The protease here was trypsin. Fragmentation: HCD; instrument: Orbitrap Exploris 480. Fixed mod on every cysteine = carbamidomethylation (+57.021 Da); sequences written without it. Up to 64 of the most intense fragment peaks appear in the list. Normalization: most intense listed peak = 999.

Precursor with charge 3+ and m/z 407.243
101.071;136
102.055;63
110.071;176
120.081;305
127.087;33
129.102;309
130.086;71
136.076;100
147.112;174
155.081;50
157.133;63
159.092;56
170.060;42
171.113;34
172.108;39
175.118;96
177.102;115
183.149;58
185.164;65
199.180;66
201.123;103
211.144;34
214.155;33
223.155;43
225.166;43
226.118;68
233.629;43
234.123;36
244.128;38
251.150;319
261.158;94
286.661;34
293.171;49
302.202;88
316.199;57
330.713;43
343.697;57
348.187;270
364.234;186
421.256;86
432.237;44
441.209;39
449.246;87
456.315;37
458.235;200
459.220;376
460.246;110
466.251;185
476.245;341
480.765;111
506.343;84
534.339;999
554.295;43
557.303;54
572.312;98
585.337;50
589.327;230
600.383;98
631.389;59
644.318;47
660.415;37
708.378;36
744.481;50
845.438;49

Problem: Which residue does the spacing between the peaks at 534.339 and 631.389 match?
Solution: Here the gap is 97.050, a match for proline (P) with its residue mass of 97.053.

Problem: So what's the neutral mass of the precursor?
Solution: 1218.707 Da, which is the difference m/z − 1.00728 multiplied by 3.

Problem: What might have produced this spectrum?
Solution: LHLIGPLQSNK
Probability correct: 99%

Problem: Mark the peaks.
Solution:
101.071 imm Q
110.071 imm H
127.087 internal GP-CO
129.102 y1-H2O
130.086 y1-NH3
147.112 y1
155.081 internal GP
171.113 internal IG
183.149 internal PL-CO
211.144 internal PL
223.155 a2
244.128 y2-NH3
251.150 b2
261.158 y2
316.199 b6²⁺
343.697 y6²⁺
348.187 y3
364.234 b3
421.256 internal HLIG
458.235 y4-H2O
459.220 y4-NH3
476.245 y4
506.343 a5
534.339 b5
589.327 y5
631.389 b6
744.481 b7